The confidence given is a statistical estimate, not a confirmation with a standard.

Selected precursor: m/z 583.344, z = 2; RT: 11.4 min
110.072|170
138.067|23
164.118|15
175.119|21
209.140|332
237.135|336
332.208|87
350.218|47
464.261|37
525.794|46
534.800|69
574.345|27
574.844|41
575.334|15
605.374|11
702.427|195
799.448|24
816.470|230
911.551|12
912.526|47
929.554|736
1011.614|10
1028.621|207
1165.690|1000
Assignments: 110.07 is imm. H, 175.12 is y1, 209.14 is a2, 237.14 is b2, 332.21 is b3-H2O, 350.22 is b3, 464.26 is b4, 574.35 is precursor-H2O^2, 605.37 is y5, 702.43 is y6, 799.45 is y7-NH3, 816.47 is y7, 911.55 is y8-H2O, 912.53 is y8-NH3, 929.55 is y8, 1028.62 is y9
Proposed peptide: HVINPSKKSR
ID confidence: 0.99
Other candidates: -
Mods: none; Chemical formula: C50H88N18O14; Monoisotopic mass: 1164.6727 Da; Intensity explained: 67%; Backbone bonds with an ion: 6 of 9; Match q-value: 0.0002; Protein match: E3 ubiquitin-protein ligase ARIH1 (ARIH1, Q9Y4X5); Residues whose order the peaks leave open: S6-S9

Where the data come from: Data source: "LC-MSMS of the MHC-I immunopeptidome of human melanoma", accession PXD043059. Biological source: Homo sapiens. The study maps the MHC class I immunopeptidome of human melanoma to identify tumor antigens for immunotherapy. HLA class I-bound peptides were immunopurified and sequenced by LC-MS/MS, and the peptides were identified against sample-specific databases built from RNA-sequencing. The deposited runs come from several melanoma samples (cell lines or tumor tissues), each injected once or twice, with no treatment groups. The sample: extract: MHC class I immunoprecipitated peptides. The peptides went into the measurement without being digested by a protease. These spectra were measured on orbitrap.